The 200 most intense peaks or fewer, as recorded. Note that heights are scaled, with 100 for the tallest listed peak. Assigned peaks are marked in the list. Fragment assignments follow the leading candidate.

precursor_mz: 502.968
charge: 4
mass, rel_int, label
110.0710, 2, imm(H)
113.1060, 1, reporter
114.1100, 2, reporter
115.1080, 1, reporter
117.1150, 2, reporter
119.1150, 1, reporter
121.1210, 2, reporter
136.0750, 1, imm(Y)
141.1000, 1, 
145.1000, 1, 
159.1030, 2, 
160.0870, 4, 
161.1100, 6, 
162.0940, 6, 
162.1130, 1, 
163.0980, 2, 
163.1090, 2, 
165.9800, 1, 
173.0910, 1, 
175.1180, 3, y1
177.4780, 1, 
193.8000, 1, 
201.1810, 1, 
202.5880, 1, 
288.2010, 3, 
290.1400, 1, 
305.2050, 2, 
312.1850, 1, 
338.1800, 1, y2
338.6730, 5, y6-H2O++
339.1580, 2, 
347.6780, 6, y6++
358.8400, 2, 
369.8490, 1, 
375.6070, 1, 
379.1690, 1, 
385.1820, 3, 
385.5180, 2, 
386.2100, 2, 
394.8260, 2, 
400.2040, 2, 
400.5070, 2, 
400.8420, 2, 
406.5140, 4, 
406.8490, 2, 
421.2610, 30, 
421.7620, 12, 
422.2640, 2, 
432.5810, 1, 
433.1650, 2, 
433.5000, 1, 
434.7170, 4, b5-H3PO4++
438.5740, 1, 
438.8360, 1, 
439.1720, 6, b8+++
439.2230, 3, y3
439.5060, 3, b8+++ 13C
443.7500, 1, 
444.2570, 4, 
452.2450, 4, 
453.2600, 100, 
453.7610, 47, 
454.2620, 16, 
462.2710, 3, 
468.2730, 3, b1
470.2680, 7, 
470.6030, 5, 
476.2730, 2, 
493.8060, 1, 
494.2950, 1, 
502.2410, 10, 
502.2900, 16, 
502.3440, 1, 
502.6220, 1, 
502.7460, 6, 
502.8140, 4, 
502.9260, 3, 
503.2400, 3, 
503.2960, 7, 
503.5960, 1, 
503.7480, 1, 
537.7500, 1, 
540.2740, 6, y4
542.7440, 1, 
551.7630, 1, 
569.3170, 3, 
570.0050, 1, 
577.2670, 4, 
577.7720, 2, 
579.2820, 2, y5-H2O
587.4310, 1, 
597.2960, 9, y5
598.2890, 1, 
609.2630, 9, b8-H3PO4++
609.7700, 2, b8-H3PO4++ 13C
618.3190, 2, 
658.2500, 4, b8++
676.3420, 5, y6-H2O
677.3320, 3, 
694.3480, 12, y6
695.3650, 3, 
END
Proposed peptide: (+304.21)-YHGHS(+79.97)M(+15.99)SDPGTTYR, probability 80%; else (+304.21)-YHGHSM(+15.99)S(+79.97)DPGTTYR, probability 20%
Source protein: Dehydrogenase E1 component domain-containing protein (PTTT1_LOCUS30475, A0A8J9T6E4) | Precursor neutral mass: 2007.843 Da

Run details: Taxon: Phaeodactylum tricornutum. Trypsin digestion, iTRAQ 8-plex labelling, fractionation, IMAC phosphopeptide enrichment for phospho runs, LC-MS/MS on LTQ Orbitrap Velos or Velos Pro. Recorded for this sample: material: cells. Protease used: trypsin. MS used: LTQ Orbitrap Velos.